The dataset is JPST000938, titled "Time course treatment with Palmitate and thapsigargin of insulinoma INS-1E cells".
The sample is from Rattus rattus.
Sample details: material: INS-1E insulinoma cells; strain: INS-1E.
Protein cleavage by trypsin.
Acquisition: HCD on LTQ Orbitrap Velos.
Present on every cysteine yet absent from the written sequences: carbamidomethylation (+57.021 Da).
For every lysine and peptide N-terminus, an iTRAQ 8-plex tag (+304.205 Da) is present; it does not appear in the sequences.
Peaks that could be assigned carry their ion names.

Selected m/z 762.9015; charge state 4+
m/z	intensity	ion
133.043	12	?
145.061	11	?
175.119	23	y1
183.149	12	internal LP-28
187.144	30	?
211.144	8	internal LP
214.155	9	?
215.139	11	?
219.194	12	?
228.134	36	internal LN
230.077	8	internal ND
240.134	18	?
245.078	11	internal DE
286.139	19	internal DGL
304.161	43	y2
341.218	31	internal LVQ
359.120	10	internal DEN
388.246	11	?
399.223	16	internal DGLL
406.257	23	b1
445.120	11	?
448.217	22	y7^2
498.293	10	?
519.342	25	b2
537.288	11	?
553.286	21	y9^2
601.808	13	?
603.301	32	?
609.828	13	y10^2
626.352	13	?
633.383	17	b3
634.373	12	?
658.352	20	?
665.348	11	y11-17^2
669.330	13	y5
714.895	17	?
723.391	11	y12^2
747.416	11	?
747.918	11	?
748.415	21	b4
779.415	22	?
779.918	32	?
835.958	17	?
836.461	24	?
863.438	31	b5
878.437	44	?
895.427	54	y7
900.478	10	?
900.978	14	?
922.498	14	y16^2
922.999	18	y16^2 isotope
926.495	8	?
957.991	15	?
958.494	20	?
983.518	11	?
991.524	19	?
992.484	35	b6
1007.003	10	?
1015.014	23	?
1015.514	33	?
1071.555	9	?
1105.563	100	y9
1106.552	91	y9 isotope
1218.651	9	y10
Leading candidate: TLNDDENVDGLLVQLPLPEHIDER
Confidence in the match: 99%
PTMs: only the fixed ones | Elemental formula: C125[13C]7H214N35[15N]O46 | Precursor error: +1.7 ppm | Bonds covered: 14 of 23 | Measured neutral mass: 3047.577 Da | Order not fixed by the main ion series: N7-V8, D9-L12, V13-Q14, P16-L17, P18-E19, H20-D22